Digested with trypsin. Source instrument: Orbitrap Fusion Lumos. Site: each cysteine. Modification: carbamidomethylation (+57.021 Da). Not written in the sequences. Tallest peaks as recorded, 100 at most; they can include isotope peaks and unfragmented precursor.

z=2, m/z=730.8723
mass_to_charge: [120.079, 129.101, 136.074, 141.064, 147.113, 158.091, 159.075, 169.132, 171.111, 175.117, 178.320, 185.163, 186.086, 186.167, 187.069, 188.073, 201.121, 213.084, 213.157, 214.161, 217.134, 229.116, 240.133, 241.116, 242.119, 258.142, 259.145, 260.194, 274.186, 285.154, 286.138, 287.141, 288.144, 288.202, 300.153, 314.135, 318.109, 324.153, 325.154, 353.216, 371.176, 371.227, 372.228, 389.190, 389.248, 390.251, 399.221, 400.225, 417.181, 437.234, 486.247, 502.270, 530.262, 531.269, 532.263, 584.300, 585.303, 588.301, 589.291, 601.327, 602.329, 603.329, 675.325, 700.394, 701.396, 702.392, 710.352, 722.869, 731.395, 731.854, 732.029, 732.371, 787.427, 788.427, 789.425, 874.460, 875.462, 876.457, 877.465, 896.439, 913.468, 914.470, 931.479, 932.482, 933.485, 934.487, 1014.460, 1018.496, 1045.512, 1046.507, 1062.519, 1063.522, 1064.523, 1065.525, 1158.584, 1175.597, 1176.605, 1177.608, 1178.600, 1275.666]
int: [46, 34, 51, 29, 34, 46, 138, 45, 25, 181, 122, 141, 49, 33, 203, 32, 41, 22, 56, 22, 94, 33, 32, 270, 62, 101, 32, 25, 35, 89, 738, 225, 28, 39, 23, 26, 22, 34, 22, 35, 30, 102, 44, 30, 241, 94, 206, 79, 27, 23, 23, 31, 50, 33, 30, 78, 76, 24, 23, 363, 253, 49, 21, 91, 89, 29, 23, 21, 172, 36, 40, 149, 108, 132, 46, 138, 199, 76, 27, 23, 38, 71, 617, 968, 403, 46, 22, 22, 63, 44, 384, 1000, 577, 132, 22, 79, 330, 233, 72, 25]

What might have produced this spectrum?
N(deam)AVIMGSSVPDTLR (98%)

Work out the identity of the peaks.
158.091: y1-NH3
159.075: a2
171.111: int(AV)
175.117: y1
185.163: int(VI-CO)
186.167: int(VI-CO) M+1
187.069: b2
188.073: b2 M+1
213.084: int(PD)
213.157: int(VI)
258.142: a3
259.145: a3 M+1
286.138: b3
287.141: b3 M+1
288.144: b3 M+2
288.202: y2
314.135: int(PDT)
371.227: a4
372.228: a4 M+1
389.248: y3
390.251: y3 M+1
399.221: b4
400.225: b4 M+1
502.270: a5
530.262: b5
531.269: b5 M+1
584.300: y5-NH3
588.301: y11++
601.327: y5
602.329: y5 M+1
603.329: y5 M+2
700.394: y6
787.427: y7
874.460: y8
913.468: y9-H2O
931.479: y9
1062.519: y10
1158.584: y11-NH3
1175.597: y11

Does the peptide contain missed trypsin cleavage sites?
Missed cleavages: none.